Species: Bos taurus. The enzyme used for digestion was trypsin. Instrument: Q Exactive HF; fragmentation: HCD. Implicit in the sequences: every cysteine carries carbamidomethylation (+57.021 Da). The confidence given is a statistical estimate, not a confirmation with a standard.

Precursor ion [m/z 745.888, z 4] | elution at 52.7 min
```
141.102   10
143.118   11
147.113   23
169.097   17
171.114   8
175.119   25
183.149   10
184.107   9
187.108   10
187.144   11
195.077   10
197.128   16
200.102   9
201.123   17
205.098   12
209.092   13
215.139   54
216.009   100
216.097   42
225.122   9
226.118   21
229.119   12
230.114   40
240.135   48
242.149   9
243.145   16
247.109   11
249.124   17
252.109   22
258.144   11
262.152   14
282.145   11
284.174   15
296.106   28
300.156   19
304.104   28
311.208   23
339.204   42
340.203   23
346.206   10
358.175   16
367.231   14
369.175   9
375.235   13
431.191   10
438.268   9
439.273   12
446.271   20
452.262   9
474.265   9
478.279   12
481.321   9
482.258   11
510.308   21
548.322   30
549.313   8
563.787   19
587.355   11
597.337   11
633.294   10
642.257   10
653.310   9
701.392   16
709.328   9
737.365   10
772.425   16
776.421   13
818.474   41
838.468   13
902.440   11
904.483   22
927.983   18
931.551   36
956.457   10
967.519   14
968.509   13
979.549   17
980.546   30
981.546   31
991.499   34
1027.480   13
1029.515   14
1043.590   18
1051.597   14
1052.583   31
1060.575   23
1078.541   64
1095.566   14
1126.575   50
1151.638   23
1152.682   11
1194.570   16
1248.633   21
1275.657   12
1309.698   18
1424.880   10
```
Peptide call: NKPLGPAGSENEIPTHVLPPCANLQAQK, good, 90%
PTMs: only the fixed ones
Matched intensity: 17%
Bond coverage: 12 of 27
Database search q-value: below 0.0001
Protein's organism: Bos taurus
Neutral mass: 2979.523 Da
Peaks accounted for: 1126.58: y10 | 340.20: b3 | 147.11: y1 | 226.12: b2-NH3 | 510.31: b5 | 563.79: y10²⁺ | 927.98: b18²⁺ | 772.43: y7 | 1194.57: b12 | 701.39: y6 | 243.15: b2 | 1029.52: y9 | 967.52: b19-H2O²⁺ | 587.36: y5 | 258.14: y2-NH3 | 346.21: y3 | 474.27: y4